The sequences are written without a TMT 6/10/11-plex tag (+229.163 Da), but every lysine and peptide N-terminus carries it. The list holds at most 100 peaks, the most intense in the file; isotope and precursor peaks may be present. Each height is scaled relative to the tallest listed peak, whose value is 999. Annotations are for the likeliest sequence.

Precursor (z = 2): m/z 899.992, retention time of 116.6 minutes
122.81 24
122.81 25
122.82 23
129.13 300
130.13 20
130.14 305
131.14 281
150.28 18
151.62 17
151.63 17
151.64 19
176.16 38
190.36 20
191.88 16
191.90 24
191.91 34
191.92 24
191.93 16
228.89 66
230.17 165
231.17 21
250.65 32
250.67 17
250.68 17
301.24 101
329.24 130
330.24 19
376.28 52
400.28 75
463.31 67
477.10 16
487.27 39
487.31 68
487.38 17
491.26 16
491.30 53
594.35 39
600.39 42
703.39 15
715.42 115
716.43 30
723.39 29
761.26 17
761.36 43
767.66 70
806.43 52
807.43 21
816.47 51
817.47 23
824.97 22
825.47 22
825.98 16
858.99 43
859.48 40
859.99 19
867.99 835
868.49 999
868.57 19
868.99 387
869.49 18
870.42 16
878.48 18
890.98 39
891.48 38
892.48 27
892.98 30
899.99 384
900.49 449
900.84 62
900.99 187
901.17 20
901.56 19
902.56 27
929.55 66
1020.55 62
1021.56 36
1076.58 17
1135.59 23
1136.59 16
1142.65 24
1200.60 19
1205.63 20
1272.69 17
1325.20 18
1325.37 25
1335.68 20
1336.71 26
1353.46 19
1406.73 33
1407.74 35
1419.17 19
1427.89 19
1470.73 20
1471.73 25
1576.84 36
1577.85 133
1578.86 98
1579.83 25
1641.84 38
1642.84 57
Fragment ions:
376.28	y_1
463.31	y_2
594.35	y_3
723.39	y_4
870.42	y_5
1470.73	y_11
329.24	b_1
400.28	b_2
487.31	b_3
600.39	b_4
715.42	b_5
816.47	b_6
929.55	b_7
1076.58	b_8
1205.63	b_9
806.43	y_5-CH4SO
1135.59	y_8-CH4SO
1406.73	y_11-CH4SO
301.24	a_1
867.99	precursor-CH4SO^2+
890.98	precursor-H2O^2+
899.99	precursor^2+
230.17	whole tag
129.13	reporter
130.13	reporter
130.14	reporter
131.14	reporter
231.17	whole tag isotope
330.24	b_1 isotope
716.43	b_5 isotope
807.43	y_5-CH4SO isotope
817.47	b_6 isotope
868.49	precursor-CH4SO^2+ isotope
868.99	precursor-CH4SO^2+ 2nd isotope
869.49	precursor-CH4SO^2+ 3rd isotope
891.48	precursor-H2O^2+ isotope
900.49	precursor^2+ isotope
900.99	precursor^2+ 2nd isotope
1136.59	y_8-CH4SO isotope
1407.74	y_11-CH4SO isotope
1471.73	y_11 isotope
Peptide call: VASLDTIM(+15.99)EMSK
Est. probability: 0.99
Calculated mass: 1797.9622 Da; Matched intensity: 76%; Backbone bonds with an ion: 11 of 11; Protein match: Large ribosomal subunit protein uL10 (rplJ, A0A0E3CQD1); Taxon: Lacticaseibacillus rhamnosus; Observed mass: 1797.969 Da

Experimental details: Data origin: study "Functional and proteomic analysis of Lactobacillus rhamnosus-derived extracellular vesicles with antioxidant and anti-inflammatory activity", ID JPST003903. Origin (species): Lacticaseibacillus rhamnosus. Sample details: strain: BS-Pro-8 (KCTC 15876BP); material: bacterial vesicles (extracellular vesicles and cell-derived vesicles, pooled); method: TMT 6-plex, nano-LC C18, Orbitrap Exploris 480; tmt channels: extracellular vesicles and cell-derived vesicles. The proteins underwent trypsin digestion. The fragments were produced by HCD.